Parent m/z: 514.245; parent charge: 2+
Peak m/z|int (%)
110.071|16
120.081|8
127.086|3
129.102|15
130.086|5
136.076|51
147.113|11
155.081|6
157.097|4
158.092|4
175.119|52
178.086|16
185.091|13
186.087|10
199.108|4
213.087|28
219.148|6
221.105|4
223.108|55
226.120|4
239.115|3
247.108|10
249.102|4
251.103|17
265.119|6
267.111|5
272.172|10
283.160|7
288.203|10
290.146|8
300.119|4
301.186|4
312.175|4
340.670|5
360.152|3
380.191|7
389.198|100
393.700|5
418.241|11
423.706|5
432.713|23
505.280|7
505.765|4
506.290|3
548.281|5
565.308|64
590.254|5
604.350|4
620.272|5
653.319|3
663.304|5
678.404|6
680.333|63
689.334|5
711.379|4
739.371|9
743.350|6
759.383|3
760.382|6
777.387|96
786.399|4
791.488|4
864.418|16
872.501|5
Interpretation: YSPDFKDR
Probability: 99%
Modifications: none; Elemental formula: C46H66N12O15; Calculated mass: 1026.4771 Da; Explained intensity: 73%; Bonds covered: 7 of 7; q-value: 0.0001; Source protein: Periplakin (PPL, F1N2K8); Species: Bos taurus
Assignments: 175.12: y1; 290.15: y2; 418.24: y3; 565.31: y4; 283.16: y4 2+; 680.33: y5; 340.67: y5 2+; 777.39: y6; 389.20: y6 2+; 864.42: y7; 432.71: y7 2+; 251.10: b2; 158.09: y1-NH3; 548.28: y4-NH3; 663.30: y5-NH3; 759.38: y6-H2O; 380.19: y6-H2O 2+; 423.71: y7-H2O 2+; 223.11: a2; 157.10: internal SP-CO; 185.09: internal SP; 213.09: internal PD; 300.12: internal SPD; 360.15: internal PDF; 120.08: imm(F); 136.08: imm(Y)

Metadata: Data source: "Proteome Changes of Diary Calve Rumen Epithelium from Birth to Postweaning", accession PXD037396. Derived from Bos taurus. The sample: strain: Holstein; material: rumen epithelium. Proteins were cut into peptides with trypsin. Which instrument and fragmentation? Q Exactive HF and HCD.